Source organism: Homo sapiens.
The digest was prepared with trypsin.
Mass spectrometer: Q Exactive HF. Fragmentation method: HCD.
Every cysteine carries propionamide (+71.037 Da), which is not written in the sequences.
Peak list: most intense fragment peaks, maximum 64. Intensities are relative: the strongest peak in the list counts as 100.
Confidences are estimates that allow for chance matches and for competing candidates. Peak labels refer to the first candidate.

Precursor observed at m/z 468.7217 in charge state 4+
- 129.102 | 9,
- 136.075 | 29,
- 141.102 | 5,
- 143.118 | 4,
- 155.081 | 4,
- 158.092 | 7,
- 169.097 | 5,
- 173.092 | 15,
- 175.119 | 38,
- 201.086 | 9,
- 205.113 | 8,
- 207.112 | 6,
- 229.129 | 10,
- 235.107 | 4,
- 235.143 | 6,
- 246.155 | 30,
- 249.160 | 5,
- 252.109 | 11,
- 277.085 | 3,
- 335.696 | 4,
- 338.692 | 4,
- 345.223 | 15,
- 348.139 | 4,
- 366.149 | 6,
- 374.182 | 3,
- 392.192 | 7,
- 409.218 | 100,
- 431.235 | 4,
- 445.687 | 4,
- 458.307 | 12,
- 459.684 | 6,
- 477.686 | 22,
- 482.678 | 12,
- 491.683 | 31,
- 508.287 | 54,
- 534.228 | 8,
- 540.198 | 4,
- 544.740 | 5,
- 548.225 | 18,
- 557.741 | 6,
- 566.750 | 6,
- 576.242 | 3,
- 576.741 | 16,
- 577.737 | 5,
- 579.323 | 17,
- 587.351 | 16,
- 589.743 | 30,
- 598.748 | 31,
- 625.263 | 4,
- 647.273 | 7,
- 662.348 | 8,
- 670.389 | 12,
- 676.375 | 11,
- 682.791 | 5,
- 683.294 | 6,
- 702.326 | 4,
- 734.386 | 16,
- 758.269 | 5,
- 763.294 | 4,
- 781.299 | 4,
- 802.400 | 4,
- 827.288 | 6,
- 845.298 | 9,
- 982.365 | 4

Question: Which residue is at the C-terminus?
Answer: That is arginine (R).

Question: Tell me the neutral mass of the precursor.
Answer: Neutral mass: 1870.858 Da; formula: (m/z − 1.00728) × 4.

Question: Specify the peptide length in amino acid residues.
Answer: It has 16 residues.

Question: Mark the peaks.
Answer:
175.119	y1 +R
246.155	y2 +A
409.218	y3 +Y
205.113	y3^2
508.287	y4 +V
579.323	y5 +A
676.375	y6 +P
338.692	y6^2
252.109	b2 +HN
366.149	b3 +N
540.198	b4 +C
758.269	b6 +M(+15.99)A
845.298	b7 +S
982.365	b8 +H
491.683	b8^2
548.225	b9^2 +L
598.748	b10^2 +T
647.273	b11^2 +P
682.791	b12^2 +A
158.092	y1-NH3
229.129	y2-NH3
392.192	y3-NH3
348.139	b3-H2O
781.299	b7-CH4SO
827.288	b7-H2O
482.678	b8-H2O^2
589.743	b10-H2O^2
141.102	internal-PA-CO
169.097	internal-PA
207.112	internal-YA-CO
235.107	internal-YA
136.075	imm Y
683.294	b12^2 isotope

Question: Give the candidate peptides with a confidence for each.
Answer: HNNCM(+15.99)ASHLTPAVYAR
Confidence: near certain, 99%

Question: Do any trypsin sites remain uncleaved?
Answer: No, none.

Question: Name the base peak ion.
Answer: m/z 409.218, ion y3, the last 3 residues (YAR), charge 1+.

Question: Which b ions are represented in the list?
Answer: b2, b3, b4, b6, b7, b8, b9, b10, b11 and b12.

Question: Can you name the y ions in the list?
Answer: y1, y2, y3, y4, y5 and y6.